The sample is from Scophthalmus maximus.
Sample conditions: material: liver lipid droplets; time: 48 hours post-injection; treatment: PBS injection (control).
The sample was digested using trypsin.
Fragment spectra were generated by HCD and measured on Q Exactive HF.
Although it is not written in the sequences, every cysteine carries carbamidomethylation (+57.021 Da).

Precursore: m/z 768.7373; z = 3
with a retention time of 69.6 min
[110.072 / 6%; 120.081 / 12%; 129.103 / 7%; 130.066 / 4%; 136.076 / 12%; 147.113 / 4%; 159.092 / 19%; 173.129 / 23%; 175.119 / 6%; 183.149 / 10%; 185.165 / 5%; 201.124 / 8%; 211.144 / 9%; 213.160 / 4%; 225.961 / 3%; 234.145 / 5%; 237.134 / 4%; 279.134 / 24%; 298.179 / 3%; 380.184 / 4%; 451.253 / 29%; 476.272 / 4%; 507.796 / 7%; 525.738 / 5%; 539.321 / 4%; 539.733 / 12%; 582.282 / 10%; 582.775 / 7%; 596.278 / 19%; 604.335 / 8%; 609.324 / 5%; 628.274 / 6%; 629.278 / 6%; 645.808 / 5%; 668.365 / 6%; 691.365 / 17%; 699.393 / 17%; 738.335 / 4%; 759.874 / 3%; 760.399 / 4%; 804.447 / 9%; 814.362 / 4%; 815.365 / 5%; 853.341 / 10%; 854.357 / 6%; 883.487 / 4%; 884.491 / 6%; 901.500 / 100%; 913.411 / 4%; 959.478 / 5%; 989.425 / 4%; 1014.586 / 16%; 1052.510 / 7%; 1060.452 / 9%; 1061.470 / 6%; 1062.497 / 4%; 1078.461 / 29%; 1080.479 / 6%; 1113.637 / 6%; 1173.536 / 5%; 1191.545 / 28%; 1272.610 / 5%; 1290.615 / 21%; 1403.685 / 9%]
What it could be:
* EWVDAHDPGALVIPLSGALESK: 99%
Modified residues: none
Chemical formula: C104H162N26O33
Bonds covered: 11 of 21
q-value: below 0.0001
Stretches of unproven order: E1-D7, P8-A10, G17-A18, L19-E20
Peak identities: imm(H) at 110.072, y1-H2O at 129.103, y1 at 147.113, imm(W) at 159.092, int. LS-CO at 173.129, int. IP-CO at 183.149, int. LV-CO at 185.165, int. LS at 201.124, int. IP at 211.144, int. LV at 213.160, y2 at 234.145, int. PLS at 298.179, y9++ at 451.253, y4 at 476.272, y10++ at 507.796, int. PLSGAL at 539.321, b10++ at 539.733, b11++ at 596.278, y6 at 604.335, b12++ at 645.808, y7 at 691.365, y8 at 804.447, b7 at 853.341, y9-H2O at 883.487, y9 at 901.500, b9-H2O at 989.425, y10 at 1014.586, b10-H2O at 1060.452, b10 at 1078.461, b11-H2O at 1173.536, b11 at 1191.545, b12-H2O at 1272.610, b12 at 1290.615, b13 at 1403.685